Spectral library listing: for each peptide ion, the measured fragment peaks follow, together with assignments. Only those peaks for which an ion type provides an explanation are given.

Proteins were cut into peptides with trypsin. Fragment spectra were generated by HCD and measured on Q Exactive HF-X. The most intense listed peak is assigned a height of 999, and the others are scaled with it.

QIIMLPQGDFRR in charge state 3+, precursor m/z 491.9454
```
101.0728 | 109 = a(1)
104.0548 | 193 = imm(M)
120.0828 | 306 = imm(F)
175.1214 | 245 = y(1)
214.1581 | 325 = a(2)
217.1403 | 392 = int. IM-CO
224.1414 | 180 = b(2)-H2O
239.6509 | 202 = y(3) 2+
242.1537 | 126 = b(2)
245.1353 | 266 = int. IM
338.2102 | 180 = b(3)-NH3
429.7209 | 156 = y(7)-NH3 2+
438.2335 | 999 = y(7) 2+
478.2950 | 111 = y(3)
485.9411 | 676 = precursor-H2O 3+
494.7759 | 488 = y(8) 2+
560.2986 | 795 = y(9) 2+
616.8403 | 895 = y(10) 2+
```
Match probability: 0.99

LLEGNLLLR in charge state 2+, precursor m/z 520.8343
```
175.1213 | 225 = y(1)
199.1832 | 782 = a(2)
215.1422 | 62 = int. LE-CO
227.1785 | 293 = b(2)
243.1372 | 54 = int. LE
288.2068 | 69 = y(2)
401.2922 | 80 = y(3)
514.3779 | 46 = y(4)
628.4225 | 55 = y(5)
685.4448 | 392 = y(6)
796.4818 | 66 = y(7)-H2O
814.4888 | 999 = y(7)
927.5766 | 178 = y(8)
```
Match probability: 0.99